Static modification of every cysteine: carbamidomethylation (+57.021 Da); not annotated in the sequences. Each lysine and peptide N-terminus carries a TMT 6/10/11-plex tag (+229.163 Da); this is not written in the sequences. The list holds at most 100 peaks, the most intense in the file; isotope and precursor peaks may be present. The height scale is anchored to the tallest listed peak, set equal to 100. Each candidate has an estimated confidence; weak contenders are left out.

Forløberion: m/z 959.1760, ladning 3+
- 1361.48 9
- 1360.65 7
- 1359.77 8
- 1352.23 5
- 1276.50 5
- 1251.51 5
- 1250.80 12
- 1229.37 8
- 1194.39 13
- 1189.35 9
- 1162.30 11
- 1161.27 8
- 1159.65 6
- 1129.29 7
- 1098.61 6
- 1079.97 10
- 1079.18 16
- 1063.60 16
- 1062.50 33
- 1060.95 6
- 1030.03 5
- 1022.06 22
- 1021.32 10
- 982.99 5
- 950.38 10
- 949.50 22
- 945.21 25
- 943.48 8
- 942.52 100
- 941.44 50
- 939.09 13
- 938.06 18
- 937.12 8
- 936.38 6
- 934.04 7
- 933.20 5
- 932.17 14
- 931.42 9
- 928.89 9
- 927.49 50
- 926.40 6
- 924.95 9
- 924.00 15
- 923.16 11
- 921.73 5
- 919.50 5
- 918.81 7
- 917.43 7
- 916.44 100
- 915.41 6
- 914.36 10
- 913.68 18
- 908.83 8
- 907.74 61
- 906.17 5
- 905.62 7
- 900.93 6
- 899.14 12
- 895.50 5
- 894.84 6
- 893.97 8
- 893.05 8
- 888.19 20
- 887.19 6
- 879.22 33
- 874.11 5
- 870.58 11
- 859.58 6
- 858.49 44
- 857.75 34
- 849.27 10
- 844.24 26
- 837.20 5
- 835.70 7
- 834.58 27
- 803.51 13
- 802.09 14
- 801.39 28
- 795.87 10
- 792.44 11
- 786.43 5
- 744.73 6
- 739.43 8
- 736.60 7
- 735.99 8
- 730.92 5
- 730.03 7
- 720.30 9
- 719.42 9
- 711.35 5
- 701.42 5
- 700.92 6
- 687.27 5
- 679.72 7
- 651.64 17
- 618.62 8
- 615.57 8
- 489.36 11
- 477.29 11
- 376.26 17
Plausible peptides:
- W[Oxidation]RVENQENVSNLVIDDTELK [likely, 65%]
Precursor neutral mass: 2874.506 Da
Peaks accounted for: b13++ (907.74); b12++ (857.75); y7 (1062.50); b11++ (801.39); y5 (834.58); y6 (949.50); b8++ (651.64); y1 (376.26); b16++ (1079.18); y7 isotope (1063.60); b18++ (1194.39); b19++ (1250.80); b11-H2O++ (792.44); y2 (489.36); y6 isotope (950.38); y6-H2O (931.42); y4 (719.42); y5 isotope (835.70); b3 (687.27)

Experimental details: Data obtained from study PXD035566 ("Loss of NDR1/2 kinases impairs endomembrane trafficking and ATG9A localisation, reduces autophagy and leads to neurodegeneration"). The sample material stems from Mus musculus. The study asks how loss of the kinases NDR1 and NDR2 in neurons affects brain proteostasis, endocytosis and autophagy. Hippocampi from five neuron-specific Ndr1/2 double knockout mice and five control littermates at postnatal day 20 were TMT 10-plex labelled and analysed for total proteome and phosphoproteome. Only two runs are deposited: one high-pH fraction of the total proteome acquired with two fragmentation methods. The sample: strain: C57BL/6J background; material: hippocampus; time: postnatal day 20; extract: total proteome (phospho-enrichment flow-through), high-pH reversed-phase fraction; tmt mix: 5 control and 5 Ndr1/2 double knockout hippocampi; fraction: high-pH fraction 4. Protease used: trypsin. Mass spectrometer: Orbitrap Eclipse. Fragmentation method: CID. Fragments were measured at unit resolution, so match them within 0.5 m/z.